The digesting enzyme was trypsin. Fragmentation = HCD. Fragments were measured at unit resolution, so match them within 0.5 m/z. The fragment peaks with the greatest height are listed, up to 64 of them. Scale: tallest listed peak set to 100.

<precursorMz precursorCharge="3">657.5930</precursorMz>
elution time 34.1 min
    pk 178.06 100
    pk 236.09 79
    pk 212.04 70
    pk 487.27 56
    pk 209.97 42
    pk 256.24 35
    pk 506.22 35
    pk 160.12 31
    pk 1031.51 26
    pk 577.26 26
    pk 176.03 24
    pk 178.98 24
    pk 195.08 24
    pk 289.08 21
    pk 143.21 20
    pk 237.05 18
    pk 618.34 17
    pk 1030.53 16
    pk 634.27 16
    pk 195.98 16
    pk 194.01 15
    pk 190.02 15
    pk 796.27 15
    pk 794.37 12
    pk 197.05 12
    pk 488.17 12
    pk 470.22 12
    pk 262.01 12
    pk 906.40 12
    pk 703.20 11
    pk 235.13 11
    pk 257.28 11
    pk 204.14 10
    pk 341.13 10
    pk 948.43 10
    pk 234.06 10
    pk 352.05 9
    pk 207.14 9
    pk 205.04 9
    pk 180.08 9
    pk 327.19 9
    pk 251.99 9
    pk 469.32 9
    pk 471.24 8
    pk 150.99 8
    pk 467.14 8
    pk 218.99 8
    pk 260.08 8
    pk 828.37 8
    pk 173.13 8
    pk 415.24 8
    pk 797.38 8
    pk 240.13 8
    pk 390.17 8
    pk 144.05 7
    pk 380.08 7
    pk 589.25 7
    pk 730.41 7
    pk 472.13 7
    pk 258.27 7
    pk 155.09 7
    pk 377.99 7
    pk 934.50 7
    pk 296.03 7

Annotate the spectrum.
y(3) +NEK = 390.17 | y(4) +P = 487.27 | y(5) +M = 618.34 | y(7) +C(+57.02)Q = 906.40 | y(10)++ +ATV = 589.25 | b(3) +(+57.02)-C(+57.02)C(+57.02)Q = 506.22 | b(4) +A = 577.26 | b(5) +G = 634.27 | b(6) +C(+57.02) = 794.37 | y(4)-H2O = 469.32

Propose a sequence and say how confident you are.
- (+57.02)-C(+57.02)C(+57.02)QAGC(+57.02)ATVC(+57.02)QMPNEK: fairly confident